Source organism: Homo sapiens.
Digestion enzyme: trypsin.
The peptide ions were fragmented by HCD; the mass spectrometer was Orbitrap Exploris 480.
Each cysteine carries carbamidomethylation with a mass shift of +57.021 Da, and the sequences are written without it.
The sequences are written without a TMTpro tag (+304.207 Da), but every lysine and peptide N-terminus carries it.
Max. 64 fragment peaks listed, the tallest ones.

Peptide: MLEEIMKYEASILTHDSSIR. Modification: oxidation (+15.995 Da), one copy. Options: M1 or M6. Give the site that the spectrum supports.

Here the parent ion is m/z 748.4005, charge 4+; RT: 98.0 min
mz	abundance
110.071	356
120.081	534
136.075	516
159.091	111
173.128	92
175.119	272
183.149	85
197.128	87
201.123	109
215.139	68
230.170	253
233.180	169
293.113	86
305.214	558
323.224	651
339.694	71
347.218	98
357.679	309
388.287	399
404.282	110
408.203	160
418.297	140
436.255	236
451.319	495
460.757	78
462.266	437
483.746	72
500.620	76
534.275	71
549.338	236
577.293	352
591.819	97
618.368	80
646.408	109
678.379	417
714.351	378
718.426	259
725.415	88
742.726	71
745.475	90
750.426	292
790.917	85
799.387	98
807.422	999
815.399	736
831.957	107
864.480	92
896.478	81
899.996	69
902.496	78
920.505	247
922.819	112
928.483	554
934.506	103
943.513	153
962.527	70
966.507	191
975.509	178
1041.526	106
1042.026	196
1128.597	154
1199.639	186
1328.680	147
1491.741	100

M6 accounts for b3+ at 678.379, b4+ at 807.422 and b5+ at 920.505, which M1 cannot do. M6 is the site: MLEEIM[Oxidation]KYEASILTHDSSIR.

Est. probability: 0.99
Peak identities:
m/z 175.119: y1+
m/z 462.266: y4+
m/z 577.293: y5+
m/z 714.351: y6+
m/z 357.679: y6++
m/z 815.399: y7+
m/z 408.203: y7++
m/z 928.483: y8+
m/z 1128.597: y10+
m/z 1199.639: y11+
m/z 1328.680: y12+
m/z 1491.741: y13+
m/z 962.527: y14++
m/z 436.255: b1+
m/z 549.338: b2+
m/z 678.379: b3+
m/z 807.422: b4+
m/z 920.505: b5+
m/z 750.426: b7++
m/z 831.957: b8++
m/z 896.478: b9++
m/z 975.509: b11++
m/z 902.496: b5-H2O+
m/z 966.507: b11-H2O++
m/z 173.128: internal SI-CO
m/z 197.128: internal LT-H2O
m/z 201.123: internal SI
m/z 215.139: internal LT
m/z 293.113: internal YE
m/z 725.415: internal KYE
m/z 110.071: imm(H)
m/z 136.075: imm(Y)
m/z 305.214: cleaved tag